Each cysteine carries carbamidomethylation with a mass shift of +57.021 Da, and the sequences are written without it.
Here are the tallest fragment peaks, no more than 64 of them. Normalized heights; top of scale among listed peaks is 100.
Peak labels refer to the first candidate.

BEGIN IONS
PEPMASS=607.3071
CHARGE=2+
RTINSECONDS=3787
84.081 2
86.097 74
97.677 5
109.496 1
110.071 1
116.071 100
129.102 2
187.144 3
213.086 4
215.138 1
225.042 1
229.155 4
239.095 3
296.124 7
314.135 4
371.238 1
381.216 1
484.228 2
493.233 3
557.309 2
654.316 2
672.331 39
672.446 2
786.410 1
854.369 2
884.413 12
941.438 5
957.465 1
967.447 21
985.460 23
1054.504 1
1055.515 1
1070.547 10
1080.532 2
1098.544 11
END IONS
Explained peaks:
* 86.10 = imm L/I
* 116.07 = y1
* 187.14 = a2
* 213.09 = internal DP
* 215.14 = b2
* 229.16 = y2
* 296.12 = internal PDT-H2O
* 314.14 = internal PDT
* 371.24 = b3
* 484.23 = b9-H2O++
* 493.23 = b9++
* 557.31 = b5
* 654.32 = b6-H2O
* 672.33 = b6
* 884.41 = b8
* 957.47 = a9
* 967.45 = b9-H2O
* 985.46 = b9
* 1070.55 = a10
* 1080.53 = b10-H2O
* 1098.54 = b10
Call: LTRGEDPDTIP [confident]
Modifications: none; Cleavages seen: 7 of 10; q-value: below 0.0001; Species: Leishmania tarentolae; Precursor neutral mass: 1212.600 Da; Order not fixed by the main ion series: L1-T2, G4-E5, P7-D8

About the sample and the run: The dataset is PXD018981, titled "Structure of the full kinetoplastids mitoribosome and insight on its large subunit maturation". The study covers Leishmania tarentolae and Trypanosoma cruzi cruzi. Cryo-EM study of mitoribosomes purified from the kinetoplastid parasites Leishmania tarentolae and Trypanosoma cruzi. Proteomics of the purified mitoribosome samples identifies their protein composition. The two species are analysed separately, without a treatment comparison. Proteolysis was carried out with trypsin. The instrument in this experiment was Q Exactive; ions were fragmented by HCD.